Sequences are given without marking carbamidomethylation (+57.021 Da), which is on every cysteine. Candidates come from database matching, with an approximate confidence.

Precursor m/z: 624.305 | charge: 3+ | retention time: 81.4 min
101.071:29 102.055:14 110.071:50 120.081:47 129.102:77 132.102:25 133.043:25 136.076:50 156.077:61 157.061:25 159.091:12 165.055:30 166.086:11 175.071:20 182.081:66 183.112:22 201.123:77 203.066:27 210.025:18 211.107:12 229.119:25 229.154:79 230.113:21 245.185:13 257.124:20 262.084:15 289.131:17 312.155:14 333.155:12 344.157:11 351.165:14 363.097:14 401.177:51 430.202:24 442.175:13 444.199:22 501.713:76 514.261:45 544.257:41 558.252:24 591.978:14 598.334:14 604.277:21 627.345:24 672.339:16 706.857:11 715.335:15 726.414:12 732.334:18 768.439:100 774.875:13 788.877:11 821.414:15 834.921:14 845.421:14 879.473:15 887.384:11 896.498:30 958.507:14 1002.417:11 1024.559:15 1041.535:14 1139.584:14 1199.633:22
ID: SDCKIQN[Deamidated]GAQGIRFIY [99%]
Theoretical neutral mass: 1869.9043 Da; Backbone bonds with an ion: 10 of 15
Annotation: y(6) (768.439), y(1) (182.081), immonium Y (136.076), immonium F (120.081), y(7) (896.498), immonium Q (101.071), b(2) (203.066), immonium C(cam) (133.043), b(5) (604.277), int(GAQ) (257.124), a(2) (175.071), b(6) (732.334), y(7)-NH3 (879.473), y(9) (1024.559), b(3) (363.097), y(4) (598.334), y(14)++ (834.921), y(10) (1139.584), b(15)++ (845.421), b(14)++ (788.877)

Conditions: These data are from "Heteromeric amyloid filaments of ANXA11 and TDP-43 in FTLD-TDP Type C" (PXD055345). The analysed material came from Homo sapiens. Proteins were cut into peptides with chymotrypsin. Which instrument and fragmentation? Q Exactive Plus and HCD.